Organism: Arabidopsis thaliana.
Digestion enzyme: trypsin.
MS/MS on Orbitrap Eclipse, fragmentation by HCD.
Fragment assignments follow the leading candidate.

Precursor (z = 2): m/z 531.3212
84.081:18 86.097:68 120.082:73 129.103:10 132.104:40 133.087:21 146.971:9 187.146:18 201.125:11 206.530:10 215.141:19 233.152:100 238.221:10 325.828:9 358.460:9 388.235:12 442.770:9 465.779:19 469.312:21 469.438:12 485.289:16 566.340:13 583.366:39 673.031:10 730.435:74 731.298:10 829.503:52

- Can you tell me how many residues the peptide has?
  Peptide length = 10 residues.

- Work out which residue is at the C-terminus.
  Leucine or isoleucine, i.e. L/I.

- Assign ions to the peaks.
  y1 +L = 132.10; y2 +T = 233.15; b6 = 583.37; b7 +F = 730.44; b8 +V = 829.50; b9²⁺ +T = 465.78; y2-H2O = 215.14; b6-NH3 = 566.34; int. VT = 201.13; Imm-K-NH3 = 84.08; Imm-L/I = 86.10; Imm-F = 120.08

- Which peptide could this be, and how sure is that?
  KGVAINFVTL
P(correct): 99%

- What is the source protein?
  Eukaryotic initiation factor 4A-2 (TIF4A-2, P41377), residues 375 to 384; number of other genes with the same peptide: 2.

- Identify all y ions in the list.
  y1 and y2.

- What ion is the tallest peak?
  The m/z 233.152 peak is y2, meaning the last 2 residues (TL), charge 1+.

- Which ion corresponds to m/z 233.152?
  The ion y2 gives the peak at m/z 233.152; it corresponds to the last 2 residues (TL), charge 1+.